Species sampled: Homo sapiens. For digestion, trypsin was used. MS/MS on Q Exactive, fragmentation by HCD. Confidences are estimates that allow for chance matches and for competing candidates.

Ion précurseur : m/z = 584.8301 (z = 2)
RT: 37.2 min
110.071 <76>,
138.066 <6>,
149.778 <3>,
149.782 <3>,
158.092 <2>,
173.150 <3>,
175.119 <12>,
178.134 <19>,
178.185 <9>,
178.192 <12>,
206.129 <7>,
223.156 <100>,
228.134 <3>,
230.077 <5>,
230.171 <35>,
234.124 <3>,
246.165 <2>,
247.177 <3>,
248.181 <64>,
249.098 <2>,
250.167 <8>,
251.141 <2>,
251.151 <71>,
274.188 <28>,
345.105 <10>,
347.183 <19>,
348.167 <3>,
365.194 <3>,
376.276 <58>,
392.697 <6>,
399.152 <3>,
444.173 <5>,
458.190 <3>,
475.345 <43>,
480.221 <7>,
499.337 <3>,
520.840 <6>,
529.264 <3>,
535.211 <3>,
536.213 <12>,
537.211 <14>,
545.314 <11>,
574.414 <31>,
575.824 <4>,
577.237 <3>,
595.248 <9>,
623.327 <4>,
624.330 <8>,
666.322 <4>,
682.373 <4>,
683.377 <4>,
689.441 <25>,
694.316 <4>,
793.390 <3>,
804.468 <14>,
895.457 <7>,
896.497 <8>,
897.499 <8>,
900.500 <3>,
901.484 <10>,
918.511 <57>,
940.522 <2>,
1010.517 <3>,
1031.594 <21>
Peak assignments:
mz,ion
110.071,H immonium
223.156,a2
228.134,internal LN
230.077,internal ND
230.171,whole tag
251.151,b2
345.105,internal NDD
347.183,b3-H2O
348.167,b3-NH3
365.194,b3
376.276,y1
444.173,internal NDDV
458.190,internal LNDD
475.345,y2
480.221,b4
574.414,y3
575.824,precursor-H2O++
577.237,b5-H2O
595.248,b5
666.322,a6
689.441,y4
694.316,b6
793.390,b7
804.468,y5
900.500,y6-H2O
901.484,y6-NH3
918.511,y6
1031.594,y7
Top hit: HLNDDVVK[+229.1629] [0.99]
PTMs: a TMT 6/10/11-plex tag on K8
Formula: C48[13C]4H86N13[15N]O16
Theoretical neutral mass: 1167.6451 Da
Precursor error: +0.5 ppm
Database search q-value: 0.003
From protein: Caveolin-1 (CAV1, Q03135)
Observed mass: 1167.646 Da
Order taken from the database: none